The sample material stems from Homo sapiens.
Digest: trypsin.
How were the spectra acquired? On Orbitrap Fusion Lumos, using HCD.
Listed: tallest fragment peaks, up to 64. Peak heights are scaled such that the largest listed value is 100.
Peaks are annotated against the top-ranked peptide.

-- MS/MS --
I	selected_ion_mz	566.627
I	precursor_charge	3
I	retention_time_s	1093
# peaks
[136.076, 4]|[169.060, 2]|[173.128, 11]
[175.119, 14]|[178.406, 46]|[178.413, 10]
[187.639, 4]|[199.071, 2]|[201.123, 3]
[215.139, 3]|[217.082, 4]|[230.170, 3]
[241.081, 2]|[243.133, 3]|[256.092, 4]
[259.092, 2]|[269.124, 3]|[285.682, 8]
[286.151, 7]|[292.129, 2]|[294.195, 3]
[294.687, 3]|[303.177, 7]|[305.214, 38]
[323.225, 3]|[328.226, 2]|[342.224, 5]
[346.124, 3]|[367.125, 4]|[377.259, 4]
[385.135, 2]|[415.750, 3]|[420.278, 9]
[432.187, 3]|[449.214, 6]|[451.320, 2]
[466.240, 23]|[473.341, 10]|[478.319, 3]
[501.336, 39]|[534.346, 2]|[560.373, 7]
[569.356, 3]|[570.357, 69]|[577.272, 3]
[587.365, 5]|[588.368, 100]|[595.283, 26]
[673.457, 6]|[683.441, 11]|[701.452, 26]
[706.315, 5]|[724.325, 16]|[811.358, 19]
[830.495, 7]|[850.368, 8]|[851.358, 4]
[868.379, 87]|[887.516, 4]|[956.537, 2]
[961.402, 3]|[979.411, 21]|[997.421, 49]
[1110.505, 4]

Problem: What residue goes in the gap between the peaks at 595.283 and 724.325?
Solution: Spacing 129.042 -> glutamate (E), residue mass 129.043.

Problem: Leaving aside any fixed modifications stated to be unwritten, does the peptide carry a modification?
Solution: Yes - a TMTpro tag on the N-terminus.

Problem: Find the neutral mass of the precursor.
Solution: Mass (neutral) 1696.859 Da, computed as (m/z − 1.00728) × 3.

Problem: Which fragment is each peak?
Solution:
588.368 → b3
868.379 → y7
570.357 → b3-H2O
997.421 → y8
501.336 → b2
305.214 → intact tag
595.283 → y4
701.452 → b4
466.240 → y3
979.411 → y8-H2O
811.358 → y6
724.325 → y5
175.119 → y1
683.441 → b4-H2O
173.128 → int(SI-CO)
473.341 → a2
850.368 → y7-H2O
303.177 → y2
286.151 → y2-NH3
830.495 → b5
560.373 → a3
449.214 → y3-NH3
673.457 → a4
706.315 → y5-H2O
217.082 → int(SE)
851.358 → y7-NH3
887.516 → b6
1110.505 → y9
136.076 → imm Y
243.133 → int(IE)
201.123 → int(SI)
215.139 → int(IE-CO)
577.272 → y4-H2O
346.124 → int(SEE)
199.071 → int(SE-H2O)
956.537 → b7-H2O
259.092 → int(EE)
292.129 → int(YQ)
241.081 → int(EE-H2O)

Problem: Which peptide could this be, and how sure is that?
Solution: [TMTpro]-PVSIEGSEEYQR, confident